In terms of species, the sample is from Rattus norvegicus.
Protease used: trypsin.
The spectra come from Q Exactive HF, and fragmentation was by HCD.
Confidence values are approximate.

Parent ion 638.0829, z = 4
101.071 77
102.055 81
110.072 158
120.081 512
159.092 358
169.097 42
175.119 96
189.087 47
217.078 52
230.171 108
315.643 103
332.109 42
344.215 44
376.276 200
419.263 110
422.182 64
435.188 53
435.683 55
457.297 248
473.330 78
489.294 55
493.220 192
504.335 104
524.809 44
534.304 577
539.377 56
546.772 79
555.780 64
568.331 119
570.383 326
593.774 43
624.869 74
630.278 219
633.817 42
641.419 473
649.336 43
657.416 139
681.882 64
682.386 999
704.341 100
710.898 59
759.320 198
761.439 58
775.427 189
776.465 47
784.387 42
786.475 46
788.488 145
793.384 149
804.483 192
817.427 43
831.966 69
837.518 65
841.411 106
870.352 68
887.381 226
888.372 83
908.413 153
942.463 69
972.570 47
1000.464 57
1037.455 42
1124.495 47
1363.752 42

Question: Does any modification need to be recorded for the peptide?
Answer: Yes: a TMT 6/10/11-plex tag on the N-terminus, a TMT 6/10/11-plex tag on K1 and carbamidomethylation on C15.

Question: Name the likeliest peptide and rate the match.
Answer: (tmt)-K(tmt)NFEASLDWLQEHAC(cam)SR (0.99)

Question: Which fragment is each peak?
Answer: 175.12 [y1+ +R], 422.18 [y3+ +C(cam)S], 493.22 [y4+ +A], 630.28 [y5+ +H], 315.64 [y5++], 759.32 [y6+ +E], 887.38 [y7+ +Q], 1000.46 [y8+ +L], 593.77 [y9++ +W], 489.29 [b4++], 524.81 [b5++ +A], 568.33 [b6++ +S], 624.87 [b7++ +L], 1363.75 [b8+ +D], 682.39 [b8++], 775.43 [b9++ +W], 831.97 [b10++ +L], 870.35 [y7-NH3+], 435.19 [y7-H2O++], 435.68 [y7-NH3++], 633.82 [p-NH3++++], 101.07 [Imm-Q], 102.06 [Imm-E], 110.07 [Imm-H], 120.08 [Imm-F], 159.09 [Imm-W], 230.17 [tag ion]
Apparently also in the isolation window: (tmt)-NLIAFSEDGSDPYVR (3+, m/z 637.99): 457.30 [b2+], 534.30 [y4+], 570.38 [b3+], 641.42 [b4+], 788.49 [b5+], 793.38 [y7+], 908.41 [y8+], 1037.46 [y9+]